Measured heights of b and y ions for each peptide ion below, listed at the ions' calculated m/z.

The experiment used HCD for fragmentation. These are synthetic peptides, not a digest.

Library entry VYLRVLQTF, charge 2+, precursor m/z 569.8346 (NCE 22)
166.086=36 "y1"
263.139=28 "b2"
267.134=93 "y2"
372.742=2 "b6(2+)"
376.223=3 "b3"
395.193=26 "y3"
436.771=26 "b7(2+)"
438.769=1 "y7(2+)"
487.295=44 "b8(2+)"
508.277=4 "y4"
520.300=2 "y8(2+)"
532.324=9 "b4"
607.345=3 "y5"
631.393=12 "b5"
744.477=57 "b6"
763.446=9 "y6"
872.535=100 "b7"
876.530=41 "y7"
973.583=30 "b8"
1039.594=8 "y8"

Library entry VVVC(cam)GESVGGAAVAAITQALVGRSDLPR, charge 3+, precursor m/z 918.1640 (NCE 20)
175.119=7 "y1"
199.144=23 "b2"
298.213=12 "b3"
385.256=5 "y3"
458.243=9 "b4"
515.265=5 "b5"
644.307=9 "b6"
731.339=8 "b7"
800.437=10 "y7"
830.408=14 "b8"
869.502=7 "y17(2+)"
887.429=6 "b9"
933.531=15 "y19(2+)"
962.042=100 "y20(2+)"
1011.576=22 "y21(2+)"
1055.092=41 "y22(2+)"
1086.525=7 "b12"
1119.614=11 "y23(2+)"
1148.124=37 "y24(2+)"
1228.140=34 "y25(2+)"
1277.674=30 "y26(2+)"

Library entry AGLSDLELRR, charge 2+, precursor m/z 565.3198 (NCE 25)
175.119=30 "y1"
242.150=7 "b3"
329.182=4 "b4"
331.220=1 "y2"
343.719=100 "y5(2+)"
401.233=6 "y6(2+)"
444.209=15 "b5"
444.304=19 "y3"
444.749=8 "y7(2+)"
501.291=9 "y8(2+)"
529.801=6 "y9(2+)"
573.347=5 "y4"
686.336=8 "b7"
686.431=17 "y5"
799.420=2 "b8"
801.458=3 "y6"
888.490=5 "y7"
955.521=22 "b9"

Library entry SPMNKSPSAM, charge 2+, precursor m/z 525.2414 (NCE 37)
150.058=100 "y1"
185.092=78 "b2"
221.095=29 "y2"
308.127=9 "y3"
405.180=64 "y4"
430.175=19 "b4"
492.212=23 "y5"
558.270=28 "b5"
620.307=16 "y6"
645.302=30 "b6"
734.350=37 "y7"
829.387=10 "b8"
865.391=27 "y8"
900.424=10 "b9"

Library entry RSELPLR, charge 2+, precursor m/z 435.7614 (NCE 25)
175.119=100 "y1"
292.164=16 "b5(2+)"
373.183=34 "b3"
385.256=12 "y3"
486.267=65 "b4"
498.340=41 "y4"
627.382=8 "y5"
696.404=96 "b6"
714.414=51 "y6"

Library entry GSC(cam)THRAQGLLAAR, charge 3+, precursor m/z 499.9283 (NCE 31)
145.061=9 "b2"
175.119=13 "y1"
215.642=1 "y4(2+)"
246.156=2 "y2"
305.091=3 "b3"
317.193=14 "y3"
350.153=7 "b6(2+)"
385.672=4 "b7(2+)"
430.277=23 "y4"
449.701=10 "b8(2+)"
478.212=10 "b9(2+)"
478.293=37 "y9(2+)"
534.754=10 "b10(2+)"
543.198=3 "b5"
543.361=6 "y5"
546.823=72 "y10(2+)"
591.296=7 "b11(2+)"
597.347=100 "y11(2+)"
600.383=24 "y6"
626.814=6 "b12(2+)"
677.362=59 "y12(2+)"
699.299=1 "b6"
720.878=2 "y13(2+)"
728.441=6 "y7"
799.478=9 "y8"
955.416=1 "b9"

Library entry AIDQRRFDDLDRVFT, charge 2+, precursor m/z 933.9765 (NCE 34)
185.128=9 "b2"
267.134=11 "y2"
300.155=5 "b3"
501.759=15 "b8(2+)"
522.303=98 "y4"
559.273=19 "b9(2+)"
584.315=12 "b5"
637.330=11 "y5"
642.323=5 "y10(2+)"
673.328=32 "b11(2+)"
720.373=8 "y11(2+)"
740.416=6 "b6"
750.414=85 "y6"
784.402=39 "y12(2+)"
800.913=3 "b13(2+)"
865.441=100 "y7"
874.447=24 "b14(2+)"
887.485=8 "b7"
898.458=12 "y14(2+)"
980.468=10 "y8"
1002.512=29 "b8"
1117.538=12 "b9"
1127.537=13 "y9"
1283.638=5 "y10"
1345.650=12 "b11"

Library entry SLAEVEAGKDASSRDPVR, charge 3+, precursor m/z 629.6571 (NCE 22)
175.119=3 "y1"
201.123=14 "b2"
272.160=6 "b3"
371.240=33 "y3"
401.203=6 "b4"
444.238=25 "y8(2+)"
500.271=3 "b5"
565.799=2 "y10(2+)"
594.310=12 "y11(2+)"
623.302=2 "b13(2+)"
629.314=100 "b6"
694.350=22 "y13(2+)"
743.884=18 "y14(2+)"
758.866=57 "b15(2+)"
808.405=14 "y15(2+)"
843.924=38 "y16(2+)"
856.926=3 "b17(2+)"
1000.495=9 "b10"

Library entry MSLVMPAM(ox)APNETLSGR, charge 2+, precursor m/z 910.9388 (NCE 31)
175.119=12 "y1"
219.080=8 "b2"
319.172=11 "y3"
332.164=37 "b3"
431.232=23 "b4"
630.306=35 "y12(2+)"
695.826=19 "y13(2+)"
873.442=36 "y8"
944.480=21 "y9"
1259.605=100 "y12"
1390.645=26 "y13"